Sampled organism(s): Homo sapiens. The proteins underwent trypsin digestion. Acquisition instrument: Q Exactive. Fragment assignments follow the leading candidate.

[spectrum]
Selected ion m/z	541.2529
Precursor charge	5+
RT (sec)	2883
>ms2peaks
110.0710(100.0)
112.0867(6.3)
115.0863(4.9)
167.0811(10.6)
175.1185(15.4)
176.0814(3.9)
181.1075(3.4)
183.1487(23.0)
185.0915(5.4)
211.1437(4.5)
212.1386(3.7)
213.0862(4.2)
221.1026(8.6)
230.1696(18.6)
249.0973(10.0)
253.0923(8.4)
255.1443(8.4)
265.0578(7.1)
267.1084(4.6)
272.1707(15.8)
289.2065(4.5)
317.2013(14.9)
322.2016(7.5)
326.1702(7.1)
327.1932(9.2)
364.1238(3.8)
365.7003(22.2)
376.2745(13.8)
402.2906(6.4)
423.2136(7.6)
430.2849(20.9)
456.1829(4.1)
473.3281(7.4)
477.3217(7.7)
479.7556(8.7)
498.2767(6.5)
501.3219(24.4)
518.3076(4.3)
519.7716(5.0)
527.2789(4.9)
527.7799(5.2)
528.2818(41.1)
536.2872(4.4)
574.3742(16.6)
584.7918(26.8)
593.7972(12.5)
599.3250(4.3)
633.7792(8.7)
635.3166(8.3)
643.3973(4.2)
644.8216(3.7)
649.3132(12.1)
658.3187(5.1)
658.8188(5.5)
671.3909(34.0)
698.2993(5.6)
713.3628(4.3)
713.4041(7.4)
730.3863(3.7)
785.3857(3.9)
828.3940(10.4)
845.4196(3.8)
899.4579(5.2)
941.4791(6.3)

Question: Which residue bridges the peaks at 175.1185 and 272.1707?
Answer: Difference 97.0522, in line with proline (P) (residue mass 97.0528).

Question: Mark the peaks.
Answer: 110.07 [imm(H)], 112.09 [imm(R-NH3)], 175.12 [y(1)+], 183.15 [PL-CO internal], 185.09 [PD-CO internal], 211.14 [PL internal], 213.09 [PD internal], 230.17 [cleaved tag], 249.10 [EH-H2O internal], 253.09 [HD internal], 255.14 [y(2)-NH3+], 267.11 [EH internal], 272.17 [y(2)+], 289.21 [a(1)+], 317.20 [b(1)+], 326.17 [DPL internal], 365.70 [y(6)++], 402.29 [a(2)+], 423.21 [y(7)++], 430.28 [b(2)+], 473.33 [a(3)+], 479.76 [y(8)++], 498.28 [y(4)-NH3+], 501.32 [b(3)+], 519.77 [y(9)-NH3++], 527.28 [b(8)-H3PO4++], 527.78 [b(8)-H3PO4++ 13C], 528.28 [y(9)++], 584.79 [b(9)-H3PO4++], 599.33 [y(5)-NH3+], 633.78 [b(9)++], 649.31 [b(10)-H3PO4++], 698.30 [b(10)++], 713.36 [y(6)-NH3+], 713.40 [b(5)+], 730.39 [y(6)+], 828.39 [y(7)-NH3+], 845.42 [y(7)+], 941.48 [y(8)-NH3+]

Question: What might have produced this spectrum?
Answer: [+229.1629]-SLAPDRS[+79.9663]DDEHDPLDNTSRPR, probability 99%